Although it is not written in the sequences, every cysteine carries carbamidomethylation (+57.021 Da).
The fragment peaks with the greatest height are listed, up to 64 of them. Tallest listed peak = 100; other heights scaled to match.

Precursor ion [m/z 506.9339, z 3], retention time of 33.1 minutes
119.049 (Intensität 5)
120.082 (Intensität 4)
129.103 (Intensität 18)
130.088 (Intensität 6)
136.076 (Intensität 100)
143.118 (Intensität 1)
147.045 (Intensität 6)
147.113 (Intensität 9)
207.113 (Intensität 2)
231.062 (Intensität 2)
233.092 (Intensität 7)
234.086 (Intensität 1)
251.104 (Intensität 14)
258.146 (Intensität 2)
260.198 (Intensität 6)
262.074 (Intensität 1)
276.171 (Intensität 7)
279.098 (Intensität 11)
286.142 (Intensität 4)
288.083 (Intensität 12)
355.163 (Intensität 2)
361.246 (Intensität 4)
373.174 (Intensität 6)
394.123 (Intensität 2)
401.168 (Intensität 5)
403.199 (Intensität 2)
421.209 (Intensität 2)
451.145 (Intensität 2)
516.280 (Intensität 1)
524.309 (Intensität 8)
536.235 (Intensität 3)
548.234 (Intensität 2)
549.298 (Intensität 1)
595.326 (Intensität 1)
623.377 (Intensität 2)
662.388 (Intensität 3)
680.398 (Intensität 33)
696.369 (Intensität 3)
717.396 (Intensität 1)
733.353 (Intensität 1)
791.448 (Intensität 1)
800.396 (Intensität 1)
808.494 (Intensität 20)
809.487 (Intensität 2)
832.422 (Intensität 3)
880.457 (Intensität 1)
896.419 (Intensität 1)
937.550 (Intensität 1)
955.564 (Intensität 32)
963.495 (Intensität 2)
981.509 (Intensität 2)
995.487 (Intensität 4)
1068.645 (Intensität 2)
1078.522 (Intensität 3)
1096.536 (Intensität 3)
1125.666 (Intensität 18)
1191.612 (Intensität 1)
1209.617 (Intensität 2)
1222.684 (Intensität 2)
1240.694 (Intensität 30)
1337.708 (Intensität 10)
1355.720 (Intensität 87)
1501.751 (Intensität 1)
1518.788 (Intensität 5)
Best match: YDDGIFKGVYTLK
Estimated confidence: very strong
Elemental formula: C72H107N15O21
Share of listed intensity explained: 86%
Bond coverage: 12 of 12
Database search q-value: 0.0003
From protein: Agglutinin domain-containing protein (E5676_scaffold266G001170, A0A5A7TF97)
Location: 441-453
Precursor neutral mass: 1517.780 Da
Order not shown by the fragments: none
Labelled peaks: imm F 120.082, y1-H2O 129.103, y1-NH3 130.088, imm Y 136.076, y1 147.113, int. DD 231.062, a2 251.104, y2 260.198, int. FK 276.171, b2 279.098, int. DGI 286.142, int. DDG 288.083, y3 361.246, b3 394.123, int. DDGI 401.168, int. GVYT 421.209, b4 451.145, y4 524.309, y5 623.377, y6-H2O 662.388, y6 680.398, y7 808.494, b8 896.419, y8-H2O 937.550, y8 955.564, b9 995.487, y9 1068.645, y10 1125.666, y11-H2O 1222.684, y11 1240.694, y12-H2O 1337.708, y12 1355.720, precursor 1518.788

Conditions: The material is from Cucumis melo var. momordica. Recorded for this sample: material: phloem sap extracellular vesicles. The proteins underwent trypsin digestion. Source instrument: TripleTOF 5600.